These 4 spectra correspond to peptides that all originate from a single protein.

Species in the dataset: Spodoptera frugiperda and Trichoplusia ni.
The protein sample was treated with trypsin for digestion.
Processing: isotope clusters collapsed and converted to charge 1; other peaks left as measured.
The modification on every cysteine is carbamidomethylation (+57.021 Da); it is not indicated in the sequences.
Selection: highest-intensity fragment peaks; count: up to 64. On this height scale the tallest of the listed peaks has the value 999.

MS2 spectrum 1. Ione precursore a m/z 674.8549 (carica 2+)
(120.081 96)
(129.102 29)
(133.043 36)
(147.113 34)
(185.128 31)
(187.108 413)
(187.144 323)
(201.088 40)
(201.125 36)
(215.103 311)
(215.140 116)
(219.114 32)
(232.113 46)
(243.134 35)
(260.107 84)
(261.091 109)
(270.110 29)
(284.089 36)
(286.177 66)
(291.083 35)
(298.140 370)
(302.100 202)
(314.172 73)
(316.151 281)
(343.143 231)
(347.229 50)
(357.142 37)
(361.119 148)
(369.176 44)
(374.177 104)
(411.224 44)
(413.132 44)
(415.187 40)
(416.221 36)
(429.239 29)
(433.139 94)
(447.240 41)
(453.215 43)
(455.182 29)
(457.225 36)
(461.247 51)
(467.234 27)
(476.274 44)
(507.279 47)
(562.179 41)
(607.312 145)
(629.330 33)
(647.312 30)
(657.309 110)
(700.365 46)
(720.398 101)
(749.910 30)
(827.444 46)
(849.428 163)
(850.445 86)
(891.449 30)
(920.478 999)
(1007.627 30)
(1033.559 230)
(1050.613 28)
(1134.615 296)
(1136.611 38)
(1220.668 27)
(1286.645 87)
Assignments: 147.113: y(1), 347.229: y(3), 476.274: y(4), 607.312: y(5), 720.398: y(6), 849.428: y(7), 920.478: y(8), 1033.559: y(9), 1134.615: y(10), 215.103: b(2), 316.151: b(3), 429.239: b(4), 129.102: y(1)-H2O, 416.221: y(7)-H2O^2+, 298.140: b(3)-H2O, 411.224: b(4)-H2O, 187.108: a(2), 185.128: internal-IA, 187.144: internal-TI-CO, 201.088: internal-AE, 201.125: internal-VT, 215.140: internal-TI, 243.134: internal-EL, 261.091: internal-ME, 286.177: internal-TIA, 314.172: internal-IAE, 374.177: internal-ELM
Call: DVTIAELMETVK 99%

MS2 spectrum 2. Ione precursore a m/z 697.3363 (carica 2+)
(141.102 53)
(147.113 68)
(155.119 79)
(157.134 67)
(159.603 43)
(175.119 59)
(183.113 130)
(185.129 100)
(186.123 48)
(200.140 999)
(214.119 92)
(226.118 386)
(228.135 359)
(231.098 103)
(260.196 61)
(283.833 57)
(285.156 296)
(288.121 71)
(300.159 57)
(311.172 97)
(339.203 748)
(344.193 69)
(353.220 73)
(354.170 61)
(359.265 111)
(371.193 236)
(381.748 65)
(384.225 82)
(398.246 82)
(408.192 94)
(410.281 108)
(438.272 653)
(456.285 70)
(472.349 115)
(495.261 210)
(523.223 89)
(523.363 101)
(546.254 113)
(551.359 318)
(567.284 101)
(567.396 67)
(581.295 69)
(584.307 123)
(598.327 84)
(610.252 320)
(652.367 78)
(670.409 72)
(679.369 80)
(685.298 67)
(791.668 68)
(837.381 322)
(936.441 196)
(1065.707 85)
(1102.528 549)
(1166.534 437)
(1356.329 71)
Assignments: 147.113: y(1), 408.192: y(3), 523.223: y(4), 610.252: y(5), 837.381: y(7), 936.441: y(8), 1166.534: y(10), 228.135: b(2), 344.193: y(3)-CH4SO, 546.254: y(5)-CH4SO, 311.172: b(3)-H2O, 200.140: a(2)
Call: NITEVNISDM[Oxidation]NK 99%

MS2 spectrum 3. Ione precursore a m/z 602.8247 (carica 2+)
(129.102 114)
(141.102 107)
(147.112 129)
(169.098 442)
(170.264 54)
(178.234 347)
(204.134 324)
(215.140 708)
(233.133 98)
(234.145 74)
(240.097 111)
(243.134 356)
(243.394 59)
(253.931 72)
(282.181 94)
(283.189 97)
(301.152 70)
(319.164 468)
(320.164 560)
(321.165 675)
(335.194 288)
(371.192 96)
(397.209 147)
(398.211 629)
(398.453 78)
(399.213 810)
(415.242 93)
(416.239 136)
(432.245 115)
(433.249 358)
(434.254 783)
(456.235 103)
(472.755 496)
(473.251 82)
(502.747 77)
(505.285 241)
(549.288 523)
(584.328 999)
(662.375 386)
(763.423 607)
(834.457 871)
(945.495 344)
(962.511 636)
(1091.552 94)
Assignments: 147.112: y(1), 234.145: y(2), 335.194: y(3), 434.254: y(4), 549.288: y(5), 662.375: y(6), 763.423: y(7), 834.457: y(8), 962.511: y(9), 1091.552: y(10), 243.134: b(2), 371.192: b(3), 129.102: y(1)-H2O, 945.495: y(9)-NH3, 472.755: y(9)-H2O^2+, 473.251: y(9)-NH3^2+, 215.140: a(2), 301.152: internal-QAT
Call: LEQATIDVTSK 99%

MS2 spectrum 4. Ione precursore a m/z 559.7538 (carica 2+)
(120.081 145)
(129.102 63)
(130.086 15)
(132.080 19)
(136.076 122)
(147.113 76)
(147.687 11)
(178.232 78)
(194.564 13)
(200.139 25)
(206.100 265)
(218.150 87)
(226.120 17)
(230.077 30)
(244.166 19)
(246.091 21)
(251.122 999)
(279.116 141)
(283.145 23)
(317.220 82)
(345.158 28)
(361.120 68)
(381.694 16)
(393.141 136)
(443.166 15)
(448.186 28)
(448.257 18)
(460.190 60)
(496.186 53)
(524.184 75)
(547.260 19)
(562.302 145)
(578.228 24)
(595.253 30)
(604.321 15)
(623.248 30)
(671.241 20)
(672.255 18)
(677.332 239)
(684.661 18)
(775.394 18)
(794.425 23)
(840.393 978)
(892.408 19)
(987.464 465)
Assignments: 147.113: y(1), 218.150: y(2), 317.220: y(3), 448.257: y(4), 562.302: y(5), 677.332: y(6), 840.393: y(7), 987.464: y(8), 279.116: b(2), 671.241: b(5), 129.102: y(1)-H2O, 130.086: y(1)-NH3, 200.139: y(2)-H2O, 251.122: a(2), 230.077: internal-DN, 246.091: internal-NM, 345.158: internal-NMV, 361.120: internal-DNM, 393.141: internal-YDN, 460.190: internal-DNMV, 524.184: internal-YDNM, 120.081: imm F, 136.076: imm Y
Call: MFYDNMVAK 99%

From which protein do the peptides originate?
Centromere-associated protein E-like isoform X1 (LOC113507252, A0A7E5X0I2, Trichoplusia ni).